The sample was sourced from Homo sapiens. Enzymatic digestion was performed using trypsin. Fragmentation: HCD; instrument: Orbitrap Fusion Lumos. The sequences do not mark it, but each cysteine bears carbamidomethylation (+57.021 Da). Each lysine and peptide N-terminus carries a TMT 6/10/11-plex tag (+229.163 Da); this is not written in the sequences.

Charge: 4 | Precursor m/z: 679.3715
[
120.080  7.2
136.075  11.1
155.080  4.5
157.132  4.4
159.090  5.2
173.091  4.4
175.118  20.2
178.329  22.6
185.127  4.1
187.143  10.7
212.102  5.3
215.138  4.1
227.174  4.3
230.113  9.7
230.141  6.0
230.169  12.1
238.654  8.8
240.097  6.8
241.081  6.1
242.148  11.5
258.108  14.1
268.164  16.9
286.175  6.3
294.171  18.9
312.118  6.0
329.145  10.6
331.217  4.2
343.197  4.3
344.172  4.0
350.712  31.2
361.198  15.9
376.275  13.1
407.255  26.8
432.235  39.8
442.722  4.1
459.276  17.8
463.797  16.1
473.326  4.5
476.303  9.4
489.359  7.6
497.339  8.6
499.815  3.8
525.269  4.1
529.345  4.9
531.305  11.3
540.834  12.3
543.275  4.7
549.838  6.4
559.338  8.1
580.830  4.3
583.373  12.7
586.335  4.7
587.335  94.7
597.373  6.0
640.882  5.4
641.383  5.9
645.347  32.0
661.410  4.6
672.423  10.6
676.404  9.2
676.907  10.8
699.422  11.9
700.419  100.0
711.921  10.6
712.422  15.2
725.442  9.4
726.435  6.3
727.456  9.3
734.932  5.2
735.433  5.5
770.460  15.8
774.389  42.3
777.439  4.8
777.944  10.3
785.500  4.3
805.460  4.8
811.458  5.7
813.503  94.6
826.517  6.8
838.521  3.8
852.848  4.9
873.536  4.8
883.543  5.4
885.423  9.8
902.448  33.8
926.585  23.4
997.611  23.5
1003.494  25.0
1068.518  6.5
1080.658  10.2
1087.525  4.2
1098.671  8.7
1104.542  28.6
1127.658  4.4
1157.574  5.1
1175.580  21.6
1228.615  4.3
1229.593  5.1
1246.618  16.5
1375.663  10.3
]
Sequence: TQQLLLATLQEAATTQENVAWR
Confidence: 99%
Next best: none close
Modified residues: only the fixed ones
Chemical formula: C116[13C]4H197N32[15N]O38
Calculated mass: 2713.4602 Da
Share of listed intensity explained: 64%
Bonds covered: 19 of 21
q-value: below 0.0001
Organism: Homo sapiens
Neutral mass: 2713.457 Da
Order not fixed by the main ion series: A7-T8, L9-Q10
Fragment assignments:
m/z 175.118: y1
m/z 361.198: y2
m/z 432.235: y3
m/z 531.305: y4
m/z 645.347: y5
m/z 774.389: y6
m/z 902.448: y7
m/z 1003.494: y8
m/z 1104.542: y9
m/z 1175.580: y10
m/z 1246.618: y11
m/z 1375.663: y12
m/z 331.217: b1
m/z 459.276: b2
m/z 587.335: b3
m/z 700.419: b4
m/z 813.503: b5
m/z 926.585: b6
m/z 1098.671: b8
m/z 344.172: y2-NH3
m/z 885.423: y7-NH3
m/z 442.722: y7-H2O^2
m/z 1087.525: y9-NH3
m/z 1157.574: y10-H2O
m/z 1228.615: y11-H2O
m/z 1229.593: y11-NH3
m/z 1080.658: b8-H2O
m/z 559.338: a3
m/z 672.423: a4
m/z 155.080: int(AT-H2O)
m/z 157.132: int(LA-CO)
m/z 173.091: int(AT)
m/z 185.127: int(LA)
m/z 187.143: int(TL-CO)
m/z 212.102: int(TQ-H2O)
m/z 215.138: int(TL)
m/z 227.174: int(LL)
m/z 230.113: int(TQ)
m/z 240.097: int(QE-H2O)
m/z 242.148: int(QL)
m/z 258.108: int(QE)
m/z 268.164: int(LAT-H2O)
m/z 286.175: int(LAT)
m/z 329.145: int(QEA)
m/z 343.197: int(TLQ)
m/z 159.090: immonium W
m/z 230.169: intact tag